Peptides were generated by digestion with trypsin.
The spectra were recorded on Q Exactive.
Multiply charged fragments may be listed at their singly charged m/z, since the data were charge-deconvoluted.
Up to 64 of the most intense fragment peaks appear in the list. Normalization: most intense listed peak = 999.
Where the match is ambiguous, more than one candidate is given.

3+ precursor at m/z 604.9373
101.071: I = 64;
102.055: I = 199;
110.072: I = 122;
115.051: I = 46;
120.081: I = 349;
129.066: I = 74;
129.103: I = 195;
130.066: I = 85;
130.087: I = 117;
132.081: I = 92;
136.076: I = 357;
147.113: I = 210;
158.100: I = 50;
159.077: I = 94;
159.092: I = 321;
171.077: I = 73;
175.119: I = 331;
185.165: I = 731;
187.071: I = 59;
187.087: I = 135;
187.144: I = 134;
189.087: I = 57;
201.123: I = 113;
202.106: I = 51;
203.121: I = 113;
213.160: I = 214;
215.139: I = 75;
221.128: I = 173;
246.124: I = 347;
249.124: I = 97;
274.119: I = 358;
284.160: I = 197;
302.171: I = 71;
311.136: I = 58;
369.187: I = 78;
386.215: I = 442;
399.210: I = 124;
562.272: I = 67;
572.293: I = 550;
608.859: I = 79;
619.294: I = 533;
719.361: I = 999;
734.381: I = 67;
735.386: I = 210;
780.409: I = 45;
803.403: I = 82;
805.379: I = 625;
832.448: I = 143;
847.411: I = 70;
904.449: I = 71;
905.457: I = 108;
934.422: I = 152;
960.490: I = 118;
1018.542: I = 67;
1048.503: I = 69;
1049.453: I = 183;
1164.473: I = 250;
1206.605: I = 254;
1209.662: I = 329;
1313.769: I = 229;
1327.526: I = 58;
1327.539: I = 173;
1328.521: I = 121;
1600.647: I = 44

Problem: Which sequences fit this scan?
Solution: IVSWYDN(deam)EWGYSHR (99%)

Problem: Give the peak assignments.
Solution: y1 (175.119); y3 (399.210); y4 (562.272); y5 (619.294); y6 (805.379); y7 (934.422); y8 (1049.453); y9 (1164.473); y10 (1327.539); y12 (1600.647); b2 (213.160); a2 (185.165); Imm-E (102.055); Imm-H (110.072); Imm-Y (136.076); Imm-W (159.092)

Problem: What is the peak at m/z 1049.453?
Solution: The peak at m/z 1049.453 belongs to y8, i.e. the last 8 residues (NEWGYSHR), charge 1+.

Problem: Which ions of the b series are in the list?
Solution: b2.

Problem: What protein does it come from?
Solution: Glyceraldehyde-3-phosphate dehydrogenase, glycosomal (P22512), residues 329 to 342.